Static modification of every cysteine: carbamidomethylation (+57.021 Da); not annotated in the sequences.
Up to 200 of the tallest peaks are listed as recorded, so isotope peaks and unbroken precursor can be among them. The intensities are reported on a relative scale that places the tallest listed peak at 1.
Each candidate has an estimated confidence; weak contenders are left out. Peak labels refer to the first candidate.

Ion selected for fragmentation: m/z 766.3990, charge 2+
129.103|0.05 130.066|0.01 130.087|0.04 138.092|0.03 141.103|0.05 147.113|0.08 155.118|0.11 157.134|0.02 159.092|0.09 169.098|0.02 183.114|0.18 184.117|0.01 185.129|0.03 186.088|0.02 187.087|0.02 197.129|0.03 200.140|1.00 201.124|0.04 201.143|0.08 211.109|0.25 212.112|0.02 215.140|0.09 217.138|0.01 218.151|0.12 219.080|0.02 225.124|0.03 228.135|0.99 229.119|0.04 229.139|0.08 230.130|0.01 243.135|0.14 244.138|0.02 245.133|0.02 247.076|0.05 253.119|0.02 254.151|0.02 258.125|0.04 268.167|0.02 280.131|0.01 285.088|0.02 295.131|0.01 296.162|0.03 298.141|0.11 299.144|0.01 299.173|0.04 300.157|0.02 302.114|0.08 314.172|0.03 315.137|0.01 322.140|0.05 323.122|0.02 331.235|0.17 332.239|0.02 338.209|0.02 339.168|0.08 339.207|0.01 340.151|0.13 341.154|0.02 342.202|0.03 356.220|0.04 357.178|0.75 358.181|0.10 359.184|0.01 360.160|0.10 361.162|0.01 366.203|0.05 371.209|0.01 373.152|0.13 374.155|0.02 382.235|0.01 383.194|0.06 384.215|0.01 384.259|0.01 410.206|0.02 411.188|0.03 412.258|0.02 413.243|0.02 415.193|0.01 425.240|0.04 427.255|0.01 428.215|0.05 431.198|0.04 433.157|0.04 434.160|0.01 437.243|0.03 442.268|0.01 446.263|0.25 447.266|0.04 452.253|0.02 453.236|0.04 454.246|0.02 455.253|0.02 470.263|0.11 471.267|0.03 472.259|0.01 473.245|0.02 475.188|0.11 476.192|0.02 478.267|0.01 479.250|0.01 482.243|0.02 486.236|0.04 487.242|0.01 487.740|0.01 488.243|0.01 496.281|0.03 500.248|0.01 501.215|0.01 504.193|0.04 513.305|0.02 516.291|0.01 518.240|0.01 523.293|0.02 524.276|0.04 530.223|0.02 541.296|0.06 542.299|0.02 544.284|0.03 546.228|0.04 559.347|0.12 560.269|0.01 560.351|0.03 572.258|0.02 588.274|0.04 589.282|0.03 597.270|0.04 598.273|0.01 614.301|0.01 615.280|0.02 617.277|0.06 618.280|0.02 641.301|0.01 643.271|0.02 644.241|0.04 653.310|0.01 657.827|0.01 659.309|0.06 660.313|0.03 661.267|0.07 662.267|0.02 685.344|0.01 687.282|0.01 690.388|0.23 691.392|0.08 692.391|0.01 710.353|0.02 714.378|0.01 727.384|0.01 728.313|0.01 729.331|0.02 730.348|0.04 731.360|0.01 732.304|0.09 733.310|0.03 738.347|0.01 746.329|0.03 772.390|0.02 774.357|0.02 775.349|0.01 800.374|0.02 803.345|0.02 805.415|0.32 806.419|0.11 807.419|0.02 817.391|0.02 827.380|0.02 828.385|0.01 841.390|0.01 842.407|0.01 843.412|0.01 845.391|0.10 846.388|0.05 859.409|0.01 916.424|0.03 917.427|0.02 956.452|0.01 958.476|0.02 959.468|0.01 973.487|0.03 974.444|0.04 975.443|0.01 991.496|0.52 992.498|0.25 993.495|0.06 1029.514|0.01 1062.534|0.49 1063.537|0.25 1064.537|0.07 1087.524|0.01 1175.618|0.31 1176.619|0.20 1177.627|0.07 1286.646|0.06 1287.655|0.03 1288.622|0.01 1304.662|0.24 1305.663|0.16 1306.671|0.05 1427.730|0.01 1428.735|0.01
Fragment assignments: 147.11 y1 | 218.15 y2 | 331.24 y3 | 446.26 y4 | 559.35 y5 | 690.39 y6 | 805.42 y7 | 991.50 y8 | 1062.53 y9 | 1175.62 y10 | 1304.66 y11 | 228.14 b2 | 357.18 b3 | 470.26 b4 | 541.30 b5 | 727.38 b6 | 842.41 b7 | 129.10 y1-H2O | 130.09 y1-NH3 | 201.12 y2-NH3 | 973.49 y8-H2O | 487.74 y8-NH3++ | 1286.65 y11-H2O | 211.11 b2-NH3 | 339.17 b3-H2O | 340.15 b3-NH3 | 452.25 b4-H2O | 453.24 b4-NH3 | 523.29 b5-H2O | 524.28 b5-NH3 | 710.35 b6-NH3 | 200.14 a2 | 442.27 a4 | 513.31 a5 | 157.13 LA-CO internal | 185.13 LA internal | 215.14 LE-CO internal | 217.14 ML-CO internal | 219.08 DM-CO internal | 225.12 LE-H2O internal | 229.12 LD internal | 230.13 AW-CO internal | 243.14 LE internal | 245.13 ML internal | 247.08 DM internal | 258.13 AW internal | 296.16 ELA-H2O internal | 300.16 DLA internal | 302.11 WD internal | 314.17 ELA internal | 338.21 LEL-H2O internal | 342.20 LDL internal | 356.22 LEL internal | 360.16 DML internal | 371.21 LAW internal | 373.15 AWD internal | 413.24 LDLA internal | 427.26 LELA internal | 433.16 WDM internal | 473.25 MLDL internal | 475.19 DMLD internal | 486.24 LAWD internal | 504.19 AWDM internal | 159.09 immonium W | 201.14 a2 13C | 212.11 b2-NH3 13C | 229.14 b2 13C | 244.14 LE internal 13C | 332.24 y3 13C | 341.15 b3-NH3 13C | 358.18 b3 13C | 359.18 b3 13C2 | 361.16 DML internal 13C | 374.16 AWD internal 13C | 434.16 WDM internal 13C | 447.27 y4 13C | 471.27 b4 13C | 476.19 DMLD internal 13C | 487.24 LAWD internal 13C | 488.24 y8-NH3++ 13C | 542.30 b5 13C | 560.35 y5 13C | 691.39 y6 13C | 692.39 y6 13C2 | 806.42 y7 13C | 807.42 y7 13C2 | 843.41 b7 13C | 992.50 y8 13C | 993.50 y8 13C2 | 1063.54 y9 13C | 1064.54 y9 13C2 | 1176.62 y10 13C | 1177.63 y10 13C2 | 1287.66 y11-H2O 13C | 1305.66 y11 13C | 1306.67 y11 13C2
Putative peptide: NLELAWDMLDLAK
Estimated probability: 99%
Could also be: none
Chemical formula: C69H110N16O21S
Theoretical neutral mass: 1530.7752 Da
Explained intensity: 79%
Backbone bonds with an ion: 11 of 12
Taxon: Homo sapiens

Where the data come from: Material from Homo sapiens was analysed. Note that fragmentation was by HCD.